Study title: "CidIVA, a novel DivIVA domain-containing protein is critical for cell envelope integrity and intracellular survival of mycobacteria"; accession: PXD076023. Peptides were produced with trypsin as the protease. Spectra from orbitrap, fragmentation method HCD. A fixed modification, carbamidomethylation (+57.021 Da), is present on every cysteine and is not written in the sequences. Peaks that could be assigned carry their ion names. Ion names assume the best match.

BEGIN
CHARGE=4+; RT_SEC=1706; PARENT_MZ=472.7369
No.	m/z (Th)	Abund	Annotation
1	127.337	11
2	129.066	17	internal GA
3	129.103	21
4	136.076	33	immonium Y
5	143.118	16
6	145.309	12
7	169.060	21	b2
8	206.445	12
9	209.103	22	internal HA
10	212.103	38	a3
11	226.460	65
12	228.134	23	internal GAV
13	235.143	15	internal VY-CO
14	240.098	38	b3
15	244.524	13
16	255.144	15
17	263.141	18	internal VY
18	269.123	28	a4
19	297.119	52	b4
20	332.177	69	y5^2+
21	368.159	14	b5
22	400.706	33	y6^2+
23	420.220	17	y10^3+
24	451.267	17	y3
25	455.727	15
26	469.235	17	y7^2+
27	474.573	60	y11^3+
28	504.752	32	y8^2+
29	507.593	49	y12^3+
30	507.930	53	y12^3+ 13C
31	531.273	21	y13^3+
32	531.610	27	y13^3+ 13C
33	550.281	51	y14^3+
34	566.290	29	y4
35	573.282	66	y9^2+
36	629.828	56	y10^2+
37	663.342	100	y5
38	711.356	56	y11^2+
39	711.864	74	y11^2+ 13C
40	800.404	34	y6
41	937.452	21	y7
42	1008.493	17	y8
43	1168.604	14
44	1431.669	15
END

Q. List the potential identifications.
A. [-17.0265]-QGAGAVYLHAHHPDIYR, 0.99

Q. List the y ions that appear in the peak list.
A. y3, y4, y5, y6, y7, y8, y9, y10, y11, y12, y13 and y14.